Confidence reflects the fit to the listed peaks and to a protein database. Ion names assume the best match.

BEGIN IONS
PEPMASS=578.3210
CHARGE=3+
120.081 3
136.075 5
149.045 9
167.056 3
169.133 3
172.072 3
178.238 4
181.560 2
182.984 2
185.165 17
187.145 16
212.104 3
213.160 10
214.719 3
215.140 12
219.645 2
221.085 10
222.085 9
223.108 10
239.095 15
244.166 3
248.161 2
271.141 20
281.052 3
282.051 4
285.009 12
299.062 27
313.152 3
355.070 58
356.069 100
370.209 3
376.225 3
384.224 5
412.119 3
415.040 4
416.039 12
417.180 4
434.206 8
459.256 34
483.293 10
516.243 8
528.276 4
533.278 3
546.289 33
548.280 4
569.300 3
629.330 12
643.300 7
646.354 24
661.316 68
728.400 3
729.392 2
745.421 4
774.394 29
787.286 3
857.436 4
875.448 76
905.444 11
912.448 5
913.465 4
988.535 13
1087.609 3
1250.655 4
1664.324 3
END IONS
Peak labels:
136.075  immonium Y
172.072  NG internal
185.165  a2
187.145  IT-28 internal
212.104  PN internal
213.160  b2
215.140  IT internal
248.161  y2
271.141  VNG internal
313.152  PNT internal
370.209  VNGV internal
376.225  YVI internal
384.224  b4
434.206  NGVY internal
459.256  y4
483.293  b5
528.276  y5-18
546.289  y5
629.330  b6-17
643.300  y6-18
646.354  b6
661.316  y6
728.400  b7-17
745.421  b7
774.394  y7
857.436  y8-18
875.448  y8
988.535  y9
1087.609  y10
1250.655  y11
Ranking:
#1 IVNGVYVITLDSPNTK - confident
Modified residues: none; Elemental formula: C78H129N19O25; Theoretical neutral mass: 1731.9407 Da; Matched intensity: 55%; Neutral mass: 1731.941 Da; Stretches of unproven order: I1-V2, N3-G4, P13-N14, T15-K16

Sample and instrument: Species in the dataset: Spodoptera frugiperda and Trichoplusia ni. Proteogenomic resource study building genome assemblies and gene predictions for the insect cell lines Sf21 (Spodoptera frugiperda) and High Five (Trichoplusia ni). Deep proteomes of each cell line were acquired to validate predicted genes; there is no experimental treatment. Conditions of this sample: strain: High Five; material: cells; extract: tryptic peptides, high pH reversed-phase prefractionated; method: MaxQuant Andromeda peak list, HCD FTMS. Digestion: trypsin. Fragment m/z values are singly charged equivalents where a charge could be assigned, and as recorded otherwise.